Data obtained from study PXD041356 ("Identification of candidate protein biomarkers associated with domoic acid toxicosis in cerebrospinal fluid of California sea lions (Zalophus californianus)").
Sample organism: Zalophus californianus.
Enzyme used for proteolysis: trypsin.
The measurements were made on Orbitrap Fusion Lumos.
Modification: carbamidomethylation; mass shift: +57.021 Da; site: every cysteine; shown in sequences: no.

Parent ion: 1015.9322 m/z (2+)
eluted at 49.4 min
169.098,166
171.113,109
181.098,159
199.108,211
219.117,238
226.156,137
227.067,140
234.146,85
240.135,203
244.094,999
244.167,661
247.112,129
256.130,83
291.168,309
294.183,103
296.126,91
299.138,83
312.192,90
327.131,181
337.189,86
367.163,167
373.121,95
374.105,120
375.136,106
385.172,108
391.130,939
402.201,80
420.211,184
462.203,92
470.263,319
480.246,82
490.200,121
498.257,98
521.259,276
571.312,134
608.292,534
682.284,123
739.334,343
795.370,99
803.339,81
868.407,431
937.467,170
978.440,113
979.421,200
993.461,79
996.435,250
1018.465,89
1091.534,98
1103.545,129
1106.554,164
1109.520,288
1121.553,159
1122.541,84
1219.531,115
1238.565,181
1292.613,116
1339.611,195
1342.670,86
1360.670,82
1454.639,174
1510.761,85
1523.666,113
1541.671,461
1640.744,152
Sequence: DQM[+15.9949]VSDTELQEMSTEGSK
ID confidence: 0.99
Runners-up: none
PTMs: oxidation on M3
Explained intensity: 54%
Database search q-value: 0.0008
Protein: Clusterin (CLU, A0A6J2DAG9)
Protein's organism: Zalophus californianus
Precursor neutral mass: 2029.850 Da
Order taken from the database: D1-Q2, Q10-E11, S17-K18
Explained peaks: internal-M[+15.9949]V-CO 219.117; b2-NH3 227.067; y2 234.146; b2 244.094; internal-M[+15.9949]V 247.112; y3 291.168; b3-CH4SO 327.131; b3-H2O 373.121; b3-NH3 374.105; b3 391.130; y4-H2O 402.201; y4 420.211; a4 462.203; b4 490.200; y5 521.259; y6 608.292; y7 739.334; y9 996.435; y10 1109.520; y11 1238.565; y12 1339.611; y13 1454.639; y14-H2O 1523.666; y14 1541.671; y15 1640.744